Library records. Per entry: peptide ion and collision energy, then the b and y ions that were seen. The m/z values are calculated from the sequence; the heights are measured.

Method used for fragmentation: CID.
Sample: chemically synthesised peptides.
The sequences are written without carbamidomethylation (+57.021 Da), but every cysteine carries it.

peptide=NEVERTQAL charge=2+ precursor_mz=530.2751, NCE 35
928.448	6.0 [b8]
857.411	32.0 [b7]
816.457	75.0 [y7]
729.353	6.0 [b6]
717.389	59.0 [y6]
628.305	10.0 [b5]
588.346	16.0 [y5]
473.254	5.0 [y8 2+]
472.204	8.0 [b4]
464.728	100.0 [b8 2+]
432.245	7.0 [y4]
429.209	9.0 [b7 2+]
408.732	4.0 [y7 2+]
343.161	34.0 [b3]
331.198	2.0 [y3]
314.656	1.0 [b5 2+]
244.093	37.0 [b2]
203.139	14.0 [y2]

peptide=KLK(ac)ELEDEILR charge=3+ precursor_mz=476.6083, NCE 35
1027.531	7.0 [b8]
898.488	4.0 [b7]
783.461	34.0 [b6]
774.399	16.0 [y6]
654.419	34.0 [b5]
645.357	87.0 [y5]
627.353	28.0 [b10 2+]
593.819	2.0 [y9 2+]
570.811	32.0 [b9 2+]
541.334	30.0 [b4]
530.330	25.0 [y4]
514.269	67.0 [b8 2+]
508.767	9.0 [y8 2+]
449.748	38.0 [b7 2+]
444.245	7.0 [y7 2+]
412.292	25.0 [b3]
401.287	58.0 [y3]
392.234	100.0 [b6 2+]
387.703	14.0 [y6 2+]
327.713	20.0 [b5 2+]
323.182	53.0 [y5 2+]
288.203	57.0 [y2]
271.171	2.0 [b4 2+]
265.668	3.0 [y4 2+]
242.186	2.0 [b2]
175.119	16.0 [y1]

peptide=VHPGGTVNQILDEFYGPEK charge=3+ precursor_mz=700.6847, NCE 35
1338.658	1.0 [y11]
1210.599	10.0 [y10]
1116.616	3.0 [b11]
1097.515	100.0 [y9]
1003.532	24.0 [b10]
1000.989	2.0 [y18 2+]
984.431	80.0 [y8]
977.471	20.0 [b18 2+]
932.460	28.0 [y17 2+]
912.949	2.0 [b17 2+]
890.448	25.0 [b9]
883.933	1.0 [y16 2+]
869.404	26.0 [y7]
864.423	45.0 [b16 2+]
855.423	11.0 [y15 2+]
835.912	89.0 [b15 2+]
826.912	9.0 [y14 2+]
776.388	2.0 [y13 2+]
762.389	6.0 [b8]
754.381	55.0 [b14 2+]
740.361	37.0 [y6]
726.854	5.0 [y12 2+]
680.846	51.0 [b13 2+]
669.832	8.0 [y11 2+]
648.346	13.0 [b7]
616.325	52.0 [b12 2+]
605.803	10.0 [y10 2+]
593.293	37.0 [y5]
558.812	67.0 [b11 2+]
549.278	32.0 [b6]
502.270	92.0 [b10 2+]
492.719	6.0 [y8 2+]
445.728	22.0 [b9 2+]
435.206	3.0 [y7 2+]
430.230	68.0 [y4]
381.698	6.0 [b8 2+]
373.208	17.0 [y3]
370.684	2.0 [y6 2+]
324.677	3.0 [b7 2+]
297.150	1.0 [y5 2+]
276.155	2.0 [y2]
237.135	4.0 [b2]
224.619	2.0 [b5 2+]

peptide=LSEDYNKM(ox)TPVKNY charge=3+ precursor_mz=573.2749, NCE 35
1098.477	5.1 [b9]
997.430	2.0 [b8]
868.423	1.0 [y7]
850.394	8.1 [b7]
802.867	59.6 [y13 2+]
768.872	35.4 [b13 2+]
759.351	100.0 [y12 2+]
722.299	8.1 [b6]
721.388	10.1 [y6]
711.850	11.1 [b12 2+]
694.829	21.2 [y11 2+]
647.803	3.0 [b11 2+]
637.316	13.1 [y10 2+]
620.340	53.5 [y5]
608.256	3.0 [b5]
598.269	1.0 [b10 2+]
555.784	19.2 [y9 2+]
549.742	27.3 [b9 2+]
523.287	7.1 [y4]
499.218	13.1 [b8 2+]
498.763	5.1 [y8 2+]
445.193	8.1 [b4]
425.701	6.1 [b7 2+]
424.219	5.1 [y3]
361.198	4.0 [y6 2+]
330.166	2.0 [b3]
310.674	15.1 [y5 2+]
296.124	3.0 [y2]
201.123	10.1 [b2]
182.081	3.0 [y1]

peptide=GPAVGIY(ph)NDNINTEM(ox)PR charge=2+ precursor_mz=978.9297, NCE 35
1802.778	5.0 [y15]
1782.740	2.0 [b16]
1685.688	10.0 [b15]
1632.672	73.0 [y13]
1575.651	12.0 [y12]
1538.652	9.0 [b14]
1462.567	68.0 [y11]
1409.610	4.0 [b13]
1308.562	12.0 [b12]
1219.537	36.0 [y10]
1194.519	26.0 [b11]
1105.494	29.0 [y9]
1081.435	5.0 [b10]
990.467	35.0 [y8]
967.392	10.0 [b9]
950.419	16.0 [y16 2+]
901.893	26.0 [y15 2+]
876.424	32.0 [y7]
866.374	80.0 [y14 2+]
852.365	13.0 [b8]
816.840	27.0 [y13 2+]
788.329	6.0 [y12 2+]
763.340	100.0 [y6]
738.322	19.0 [b7]
731.787	5.0 [y11 2+]
649.297	32.0 [y5]
610.272	2.0 [y10 2+]
548.250	15.0 [y4]
495.737	3.0 [y8 2+]
495.293	16.0 [b6]
419.207	20.0 [y3]
382.208	5.0 [b5]
325.187	6.0 [b4]
272.172	2.0 [y2]

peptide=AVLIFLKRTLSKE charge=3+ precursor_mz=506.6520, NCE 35
685.948	100.0 [b12 2+]
674.422	55.5 [y11 2+]
617.880	18.5 [y10 2+]
577.319	22.2 [y5]
561.338	14.8 [y9 2+]
487.803	3.7 [y8 2+]
148.060	3.7 [y1]

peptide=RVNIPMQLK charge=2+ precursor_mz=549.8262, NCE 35
952.540	57.0 [b8]
942.544	2.0 [y8]
843.476	2.0 [y7]
839.456	100.0 [b7]
729.433	4.0 [y6]
711.397	29.0 [b6]
616.349	29.0 [y5]
580.357	2.0 [b5]
519.296	7.0 [y4]
483.304	64.0 [b4]
476.773	4.0 [b8 2+]
471.776	3.0 [y8 2+]
422.241	2.0 [y7 2+]
420.231	10.0 [b7 2+]
388.255	3.0 [y3]
370.220	11.0 [b3]
365.220	3.0 [y6 2+]
356.202	3.0 [b6 2+]
290.682	15.0 [b5 2+]
260.197	27.0 [y2]
256.177	1.0 [b2]
242.156	8.0 [b4 2+]

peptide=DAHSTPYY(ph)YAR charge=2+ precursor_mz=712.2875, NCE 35
1249.456	3.0 [b10]
1178.419	2.0 [b9]
1100.445	42.0 [y8]
1015.356	3.0 [b8]
1013.413	38.0 [y7]
912.365	100.0 [y6]
815.312	2.0 [y5]
772.326	2.0 [b7]
654.774	30.0 [y10 2+]
652.249	4.0 [y4]
619.255	84.0 [y9 2+]
589.713	1.0 [b9 2+]
550.726	1.0 [y8 2+]
512.210	17.0 [b5]
456.686	1.0 [y6 2+]
411.162	13.0 [b4]
409.219	3.0 [y3]
324.130	21.0 [b3]
246.156	3.0 [y2]